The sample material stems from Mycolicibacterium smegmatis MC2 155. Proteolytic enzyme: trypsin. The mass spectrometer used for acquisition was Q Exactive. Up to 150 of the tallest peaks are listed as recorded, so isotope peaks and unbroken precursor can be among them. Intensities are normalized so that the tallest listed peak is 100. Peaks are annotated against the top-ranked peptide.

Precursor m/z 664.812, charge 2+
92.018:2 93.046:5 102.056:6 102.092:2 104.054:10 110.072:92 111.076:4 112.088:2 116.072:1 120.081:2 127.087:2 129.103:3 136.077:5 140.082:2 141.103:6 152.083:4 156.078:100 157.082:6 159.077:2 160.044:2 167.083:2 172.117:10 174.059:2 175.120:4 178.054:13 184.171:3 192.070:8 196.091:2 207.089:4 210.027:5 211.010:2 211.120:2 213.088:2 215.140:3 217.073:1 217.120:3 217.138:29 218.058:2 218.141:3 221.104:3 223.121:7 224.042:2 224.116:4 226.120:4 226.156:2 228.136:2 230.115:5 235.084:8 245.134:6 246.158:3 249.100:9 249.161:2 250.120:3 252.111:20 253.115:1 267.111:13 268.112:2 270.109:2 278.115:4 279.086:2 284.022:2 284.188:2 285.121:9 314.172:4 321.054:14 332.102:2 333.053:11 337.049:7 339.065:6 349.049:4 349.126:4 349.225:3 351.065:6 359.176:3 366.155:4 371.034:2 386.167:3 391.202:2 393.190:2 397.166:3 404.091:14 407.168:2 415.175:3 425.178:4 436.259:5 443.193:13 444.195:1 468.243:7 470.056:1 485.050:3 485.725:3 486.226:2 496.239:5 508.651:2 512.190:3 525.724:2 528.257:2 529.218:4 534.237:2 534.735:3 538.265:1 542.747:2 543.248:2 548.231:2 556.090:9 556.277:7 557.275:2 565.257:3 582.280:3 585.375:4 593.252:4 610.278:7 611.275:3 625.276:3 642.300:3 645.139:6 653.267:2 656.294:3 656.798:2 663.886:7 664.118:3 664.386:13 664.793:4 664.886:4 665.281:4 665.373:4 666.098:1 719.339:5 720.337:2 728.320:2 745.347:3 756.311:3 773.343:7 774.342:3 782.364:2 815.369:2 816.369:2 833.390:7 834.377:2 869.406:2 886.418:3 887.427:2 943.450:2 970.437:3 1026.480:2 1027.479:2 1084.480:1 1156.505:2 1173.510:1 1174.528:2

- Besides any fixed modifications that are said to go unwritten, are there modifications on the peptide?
  No modifications to list.

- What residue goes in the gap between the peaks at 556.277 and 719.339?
  Taking the difference yields 163.062, in agreement with tyrosine (Y), residue mass 163.063.

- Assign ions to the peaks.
  156.078 -> y1, 285.121 -> y2, 386.167 -> y3, 443.193 -> y4, 556.277 -> y5, 719.339 -> y6, 833.390 -> y7, 970.437 -> y8, 485.725 -> y8^2+, 1084.480 -> y9, 542.747 -> y9^2+, 245.134 -> b2, 359.176 -> b3, 496.239 -> b4, 610.278 -> b5, 773.343 -> b6, 886.418 -> b7, 943.450 -> b8, 267.111 -> y2-H2O, 425.178 -> y4-H2O, 538.265 -> y5-H2O, 815.369 -> y7-H2O, 534.237 -> y9-NH3^2+, 593.252 -> b5-NH3, 756.311 -> b6-NH3, 869.406 -> b7-NH3, 1026.480 -> b9-H2O, 1156.505 -> b10-NH3, 217.138 -> a2, 468.243 -> a4, 745.347 -> a6, 656.294 -> precursor-NH3^2+, 159.077 -> internal GT, 224.116 -> internal NH-CO, 228.136 -> internal LN, 250.120 -> internal NY-CO, 252.111 -> internal NH, 278.115 -> internal NY, 366.155 -> internal NHN, 391.202 -> internal NYI, 415.175 -> internal HNY, 528.257 -> internal HNYI, 529.218 -> internal NHNY, 102.056 -> immonium E, 104.054 -> immonium M, 110.072 -> immonium H, 136.077 -> immonium Y, 111.076 -> immonium H M+1, 157.082 -> y1 M+1, 218.141 -> a2 M+1, 253.115 -> internal NH M+1, 268.112 -> y2-H2O M+1, 444.195 -> y4 M+1, 486.226 -> y8^2+ M+1, 534.735 -> y9-NH3^2+ M+1, 543.248 -> y9^2+ M+1, 557.275 -> y5 M+1, 656.798 -> precursor-NH3^2+ M+1, 720.337 -> y6 M+1, 774.342 -> b6 M+1, 816.369 -> y7-H2O M+1, 887.427 -> b7 M+1, 1027.479 -> b9-H2O M+1

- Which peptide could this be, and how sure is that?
  MLNHNYIGTEH
Reliability: confident, 99%

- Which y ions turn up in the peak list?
  y1, y2, y3, y4, y5, y6, y7, y8 and y9.

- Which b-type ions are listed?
  b2, b3, b4, b5, b6, b7 and b8.